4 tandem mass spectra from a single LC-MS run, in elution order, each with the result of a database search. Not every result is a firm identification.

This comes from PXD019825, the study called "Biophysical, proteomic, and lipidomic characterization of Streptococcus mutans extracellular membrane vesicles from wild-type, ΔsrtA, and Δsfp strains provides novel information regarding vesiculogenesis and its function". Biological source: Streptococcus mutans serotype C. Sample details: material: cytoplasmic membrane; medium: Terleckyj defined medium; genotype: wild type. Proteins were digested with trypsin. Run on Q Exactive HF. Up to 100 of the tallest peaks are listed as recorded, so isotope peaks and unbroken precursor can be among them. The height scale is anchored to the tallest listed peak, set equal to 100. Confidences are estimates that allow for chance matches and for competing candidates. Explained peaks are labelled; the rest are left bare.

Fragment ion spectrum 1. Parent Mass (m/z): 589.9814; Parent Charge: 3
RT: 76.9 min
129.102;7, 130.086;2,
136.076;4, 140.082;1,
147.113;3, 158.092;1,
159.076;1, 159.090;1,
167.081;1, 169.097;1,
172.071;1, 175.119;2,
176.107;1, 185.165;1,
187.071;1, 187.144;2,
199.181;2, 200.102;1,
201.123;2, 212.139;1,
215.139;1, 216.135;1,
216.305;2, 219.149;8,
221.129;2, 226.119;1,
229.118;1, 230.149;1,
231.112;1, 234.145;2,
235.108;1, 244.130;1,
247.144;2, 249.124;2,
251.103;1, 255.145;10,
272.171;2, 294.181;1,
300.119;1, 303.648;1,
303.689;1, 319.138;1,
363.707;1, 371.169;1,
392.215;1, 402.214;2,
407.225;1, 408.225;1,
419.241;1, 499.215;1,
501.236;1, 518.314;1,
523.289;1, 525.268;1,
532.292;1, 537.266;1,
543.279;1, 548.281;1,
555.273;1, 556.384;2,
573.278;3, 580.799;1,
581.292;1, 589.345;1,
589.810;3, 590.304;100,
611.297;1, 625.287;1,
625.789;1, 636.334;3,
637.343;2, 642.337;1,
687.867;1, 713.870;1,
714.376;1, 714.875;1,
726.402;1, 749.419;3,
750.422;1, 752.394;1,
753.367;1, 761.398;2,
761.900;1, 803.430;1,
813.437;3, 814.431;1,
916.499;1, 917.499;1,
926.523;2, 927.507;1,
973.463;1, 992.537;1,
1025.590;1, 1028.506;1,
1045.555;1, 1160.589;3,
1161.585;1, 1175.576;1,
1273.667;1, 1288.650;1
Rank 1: no reliable match

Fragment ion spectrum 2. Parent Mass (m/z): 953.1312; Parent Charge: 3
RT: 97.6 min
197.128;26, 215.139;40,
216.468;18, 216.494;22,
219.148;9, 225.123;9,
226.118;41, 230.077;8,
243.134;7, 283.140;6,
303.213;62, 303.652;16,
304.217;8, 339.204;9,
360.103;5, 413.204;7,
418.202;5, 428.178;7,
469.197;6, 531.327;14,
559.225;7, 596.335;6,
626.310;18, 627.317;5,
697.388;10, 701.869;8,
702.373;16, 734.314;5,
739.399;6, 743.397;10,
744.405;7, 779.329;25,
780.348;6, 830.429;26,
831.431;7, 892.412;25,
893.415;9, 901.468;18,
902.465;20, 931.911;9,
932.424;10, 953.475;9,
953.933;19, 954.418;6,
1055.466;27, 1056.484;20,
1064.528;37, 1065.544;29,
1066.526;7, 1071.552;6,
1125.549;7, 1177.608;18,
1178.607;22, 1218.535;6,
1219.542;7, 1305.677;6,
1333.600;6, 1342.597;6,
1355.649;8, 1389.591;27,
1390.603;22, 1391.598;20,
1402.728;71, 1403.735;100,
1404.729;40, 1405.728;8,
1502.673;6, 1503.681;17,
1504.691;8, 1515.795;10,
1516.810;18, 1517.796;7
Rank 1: no peptide assigned

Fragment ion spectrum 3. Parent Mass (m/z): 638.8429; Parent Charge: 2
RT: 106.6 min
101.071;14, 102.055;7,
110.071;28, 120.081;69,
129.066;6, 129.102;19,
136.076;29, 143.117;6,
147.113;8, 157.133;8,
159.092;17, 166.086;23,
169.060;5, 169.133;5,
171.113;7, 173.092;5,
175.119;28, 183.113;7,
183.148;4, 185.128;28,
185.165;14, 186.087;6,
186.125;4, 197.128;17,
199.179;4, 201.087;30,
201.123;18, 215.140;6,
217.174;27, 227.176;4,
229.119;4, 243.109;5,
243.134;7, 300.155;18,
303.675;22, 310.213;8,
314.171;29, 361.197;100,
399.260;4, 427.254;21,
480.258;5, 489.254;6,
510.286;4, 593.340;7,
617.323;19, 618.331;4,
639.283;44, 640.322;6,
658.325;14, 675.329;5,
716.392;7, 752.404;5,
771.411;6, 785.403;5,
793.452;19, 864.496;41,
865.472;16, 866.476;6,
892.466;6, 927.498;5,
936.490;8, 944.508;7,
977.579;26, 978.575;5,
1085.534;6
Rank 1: no reliable match

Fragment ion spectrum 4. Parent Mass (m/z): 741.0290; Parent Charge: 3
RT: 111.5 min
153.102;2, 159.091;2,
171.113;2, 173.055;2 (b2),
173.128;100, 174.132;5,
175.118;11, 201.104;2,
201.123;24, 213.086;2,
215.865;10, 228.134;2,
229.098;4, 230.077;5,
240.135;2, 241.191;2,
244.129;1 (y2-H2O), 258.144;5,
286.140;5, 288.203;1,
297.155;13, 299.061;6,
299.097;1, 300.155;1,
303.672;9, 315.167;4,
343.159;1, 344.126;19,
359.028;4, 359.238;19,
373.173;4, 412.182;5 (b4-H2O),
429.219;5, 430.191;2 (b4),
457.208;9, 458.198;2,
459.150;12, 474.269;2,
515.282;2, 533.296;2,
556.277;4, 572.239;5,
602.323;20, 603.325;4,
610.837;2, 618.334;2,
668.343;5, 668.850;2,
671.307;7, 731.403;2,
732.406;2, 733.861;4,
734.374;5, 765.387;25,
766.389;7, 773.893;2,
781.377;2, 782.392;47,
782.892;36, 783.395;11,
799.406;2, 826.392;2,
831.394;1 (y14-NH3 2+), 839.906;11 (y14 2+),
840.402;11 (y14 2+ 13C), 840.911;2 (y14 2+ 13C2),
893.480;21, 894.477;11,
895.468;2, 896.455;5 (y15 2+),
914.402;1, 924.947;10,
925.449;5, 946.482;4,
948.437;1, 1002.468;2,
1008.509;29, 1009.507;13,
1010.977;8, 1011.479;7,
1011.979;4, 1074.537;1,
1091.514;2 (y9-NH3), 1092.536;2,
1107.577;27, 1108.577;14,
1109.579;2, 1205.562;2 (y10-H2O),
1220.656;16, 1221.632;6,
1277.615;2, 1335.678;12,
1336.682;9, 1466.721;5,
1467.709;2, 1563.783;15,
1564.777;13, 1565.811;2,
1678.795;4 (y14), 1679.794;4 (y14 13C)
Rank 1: DGKEIILNDDDLKDLDFDK
How sure: 0.25
Other contenders: -